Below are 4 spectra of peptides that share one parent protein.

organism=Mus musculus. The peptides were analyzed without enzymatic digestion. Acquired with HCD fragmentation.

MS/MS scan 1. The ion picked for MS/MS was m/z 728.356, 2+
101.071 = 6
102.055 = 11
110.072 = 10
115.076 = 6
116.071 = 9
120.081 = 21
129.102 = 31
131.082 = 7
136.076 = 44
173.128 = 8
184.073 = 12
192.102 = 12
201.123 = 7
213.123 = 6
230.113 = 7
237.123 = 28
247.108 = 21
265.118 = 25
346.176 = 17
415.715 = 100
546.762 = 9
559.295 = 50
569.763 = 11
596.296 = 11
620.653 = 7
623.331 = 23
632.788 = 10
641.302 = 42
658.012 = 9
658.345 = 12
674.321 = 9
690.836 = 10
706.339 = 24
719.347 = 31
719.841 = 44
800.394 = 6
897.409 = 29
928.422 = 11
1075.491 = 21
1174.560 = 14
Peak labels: y5 (559.30), y6 (674.32), y7^2 (415.72), y9^2 (546.76), y10^2 (596.30), b2 (265.12), b7 (897.41), b10^2 (641.30), b11^2 (690.84), y8-NH3 (928.42), y9-NH3 (1075.49), y10-NH3 (1174.56), b2-H2O (247.11), b3-H2O (346.18), b10-NH3^2 (632.79), a2 (237.12), p-H2O^2 (719.35), p-NH3^2 (719.84), int TV-CO (173.13), int TV (201.12), imm. F (120.08), imm. Y (136.08)
Assignment: YTVFDRDNNRVG, probability 0.99

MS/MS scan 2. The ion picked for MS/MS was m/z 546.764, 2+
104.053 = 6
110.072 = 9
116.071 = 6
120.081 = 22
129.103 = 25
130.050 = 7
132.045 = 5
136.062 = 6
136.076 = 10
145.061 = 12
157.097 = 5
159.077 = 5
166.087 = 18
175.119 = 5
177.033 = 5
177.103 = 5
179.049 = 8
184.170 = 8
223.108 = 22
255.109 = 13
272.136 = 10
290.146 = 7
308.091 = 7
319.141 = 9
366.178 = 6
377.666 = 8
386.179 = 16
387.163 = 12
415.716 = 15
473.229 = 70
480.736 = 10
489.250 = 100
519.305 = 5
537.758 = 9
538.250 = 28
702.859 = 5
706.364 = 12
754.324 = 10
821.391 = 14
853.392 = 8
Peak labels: y1 (166.09), y2 (223.11), y6 (706.36), y7 (821.39), y8^2 (489.25), b2 (272.14), b3 (387.16), b6^2 (386.18), y8-NH3^2 (480.74), b2-NH3 (255.11), b6-NH3 (754.32), b6-NH3^2 (377.67), b7-NH3 (853.39), p-H2O^2 (537.76), p-NH3^2 (538.25), int VG-CO (129.10), int VG (157.10), imm. F (120.08)
Assignment: DRDNNRVGF, probability 0.99

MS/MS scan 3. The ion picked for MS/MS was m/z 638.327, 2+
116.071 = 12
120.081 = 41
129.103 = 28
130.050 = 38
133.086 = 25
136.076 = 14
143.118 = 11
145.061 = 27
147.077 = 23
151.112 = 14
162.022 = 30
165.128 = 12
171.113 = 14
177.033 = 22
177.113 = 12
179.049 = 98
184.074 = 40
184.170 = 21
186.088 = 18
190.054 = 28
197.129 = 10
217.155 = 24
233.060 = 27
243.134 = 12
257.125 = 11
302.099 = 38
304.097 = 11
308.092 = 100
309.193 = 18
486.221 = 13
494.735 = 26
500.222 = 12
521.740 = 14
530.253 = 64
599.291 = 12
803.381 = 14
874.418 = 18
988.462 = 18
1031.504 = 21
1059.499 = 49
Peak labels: y2 (217.16), b4 (500.22), b5 (599.29), b7 (803.38), b8 (874.42), b9 (988.46), b9^2 (494.74), b10 (1059.50), b10^2 (530.25), b9-NH3^2 (486.22), b10-NH3^2 (521.74), a10 (1031.50), int ANA (257.13), imm. F (120.08)
Assignment: DNNRVGFANAVV, probability 0.99

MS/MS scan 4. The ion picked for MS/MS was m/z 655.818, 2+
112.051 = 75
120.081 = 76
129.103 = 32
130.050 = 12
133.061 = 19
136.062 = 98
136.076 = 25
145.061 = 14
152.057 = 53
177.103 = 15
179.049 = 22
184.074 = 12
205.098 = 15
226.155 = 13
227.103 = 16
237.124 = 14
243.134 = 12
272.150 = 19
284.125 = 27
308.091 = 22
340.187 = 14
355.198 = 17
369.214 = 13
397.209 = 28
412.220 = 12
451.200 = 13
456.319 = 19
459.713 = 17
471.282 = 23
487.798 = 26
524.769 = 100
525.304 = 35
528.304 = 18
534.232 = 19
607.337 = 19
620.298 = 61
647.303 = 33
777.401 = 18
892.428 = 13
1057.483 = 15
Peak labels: y2 (237.12), y7 (777.40), y8 (892.43), y9^2 (524.77), b4 (534.23), b7^2 (459.71), b7-NH3^2 (451.20), b9-NH3 (1057.48), p-NH3^2 (647.30), imm. F (120.08)
Assignment: FDRDNNRVGFA, probability 0.99

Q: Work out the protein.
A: Cathepsin D (Ctsd, P18242).

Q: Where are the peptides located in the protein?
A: YTVFDRDNNRVG (392-403), FDRDNNRVGFA (395-405), DRDNNRVGF (396-404), DNNRVGFANAVV (398-409).

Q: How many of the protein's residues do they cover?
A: 4% coverage, from 18 of 410 residues.